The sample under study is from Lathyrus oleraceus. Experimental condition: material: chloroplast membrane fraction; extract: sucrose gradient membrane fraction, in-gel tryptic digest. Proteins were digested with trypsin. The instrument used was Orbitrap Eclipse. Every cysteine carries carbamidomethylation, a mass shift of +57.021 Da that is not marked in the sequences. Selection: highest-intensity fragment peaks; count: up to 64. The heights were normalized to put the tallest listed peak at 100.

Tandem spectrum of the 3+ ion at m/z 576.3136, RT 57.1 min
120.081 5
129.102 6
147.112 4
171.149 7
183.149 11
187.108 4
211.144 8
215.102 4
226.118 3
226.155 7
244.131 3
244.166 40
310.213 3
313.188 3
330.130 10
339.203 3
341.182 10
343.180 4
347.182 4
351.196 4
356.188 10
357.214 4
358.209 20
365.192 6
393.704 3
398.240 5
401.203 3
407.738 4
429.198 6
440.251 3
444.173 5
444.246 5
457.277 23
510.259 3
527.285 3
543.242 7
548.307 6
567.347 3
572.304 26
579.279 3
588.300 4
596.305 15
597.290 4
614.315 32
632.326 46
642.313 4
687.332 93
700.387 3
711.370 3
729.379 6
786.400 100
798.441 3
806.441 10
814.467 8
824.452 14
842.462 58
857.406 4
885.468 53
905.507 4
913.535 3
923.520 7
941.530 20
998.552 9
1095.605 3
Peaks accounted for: 147.112 [y1], 244.166 [y2], 358.209 [y3], 457.277 [y4], 572.304 [y5], 687.332 [y6], 786.400 [y7], 393.704 [y7(2+)], 885.468 [y8], 998.552 [y9], 1095.605 [y10], 548.307 [y10(2+)], 244.131 [b2], 357.214 [b3], 444.246 [b4], 632.326 [b6], 729.379 [b7], 365.192 [b7(2+)], 842.462 [b8], 941.530 [b9], 129.102 [y1-H2O], 226.155 [y2-H2O], 341.182 [y3-NH3], 440.251 [y4-NH3], 226.118 [b2-H2O], 339.203 [b3-H2O], 614.315 [b6-H2O], 711.370 [b7-H2O], 356.188 [b7-H2O(2+)], 824.452 [b8-H2O], 923.520 [b9-H2O], 814.467 [a8], 913.535 [a9], 183.149 [int(PL-CO)], 187.108 [int(VD-CO)], 211.144 [int(PL)], 215.102 [int(VD)], 310.213 [int(PLV)], 330.130 [int(VDD)], 429.198 [int(VVDD)], 444.173 [int(DDVN)]
Top candidate: DKLSSTPLVVDDVNPK
Confidence: 0.99
Other contenders: none
Chemical formula: C75H127N19O27; Matched intensity: 87%; Bond coverage: 13 of 15; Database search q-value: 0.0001; Taxon: Pisum sativum; Measured neutral mass: 1725.919 Da; Stretches of unproven order: D1-K2, S5-T6